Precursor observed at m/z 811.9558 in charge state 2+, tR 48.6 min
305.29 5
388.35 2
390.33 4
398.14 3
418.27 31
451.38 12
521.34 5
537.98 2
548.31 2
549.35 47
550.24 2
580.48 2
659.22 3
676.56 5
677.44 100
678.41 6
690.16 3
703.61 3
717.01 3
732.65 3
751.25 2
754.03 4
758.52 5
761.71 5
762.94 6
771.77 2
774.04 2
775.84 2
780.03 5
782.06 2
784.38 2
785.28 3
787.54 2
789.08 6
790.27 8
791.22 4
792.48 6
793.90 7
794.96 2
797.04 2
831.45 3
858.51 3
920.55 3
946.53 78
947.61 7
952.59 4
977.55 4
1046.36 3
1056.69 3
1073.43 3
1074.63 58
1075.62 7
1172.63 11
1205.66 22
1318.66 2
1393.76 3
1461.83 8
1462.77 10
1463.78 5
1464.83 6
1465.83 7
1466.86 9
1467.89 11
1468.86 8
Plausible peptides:
1. (+304.21)-LMPGQDPEK(+304.21) (confidence 99%)
Modifications: a TMTpro tag on the N-terminus and a TMTpro tag on K9
Calculated monoisotopic mass: 1621.8995 Da
Matched intensity: 69%
Cleavages seen: 8 of 8
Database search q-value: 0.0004
Precursor neutral mass: 1621.897 Da
Residues whose order the peaks leave open: none
What each peak is: a1 at 390.33, b1 at 418.27, y1 at 451.38, a2 at 521.34, b2 at 549.35, b2 M+1 at 550.24, y2 at 580.48, y3 at 677.44, y3 M+1 at 678.41, y4 at 792.48, b5 at 831.45, y5 at 920.55, b6 at 946.53, b6 M+1 at 947.61, y6 at 977.55, y7-H2O at 1056.69, y7 at 1074.63, y7 M+1 at 1075.62, b8 at 1172.63, y8 at 1205.66

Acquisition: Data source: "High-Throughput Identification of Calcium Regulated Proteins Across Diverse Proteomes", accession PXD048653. The sample comes from Homo sapiens. Recorded for this sample: strain: HEK293T; material: cell lysate, soluble fraction after heating; treatment: thermal gradient 42-62 °C (PISA); fraction: 3. The proteins had been digested by trypsin. The fragmentation method was CID, and the measurements were made on Orbitrap Eclipse. Expect fragment mass errors of up to 0.5 m/z.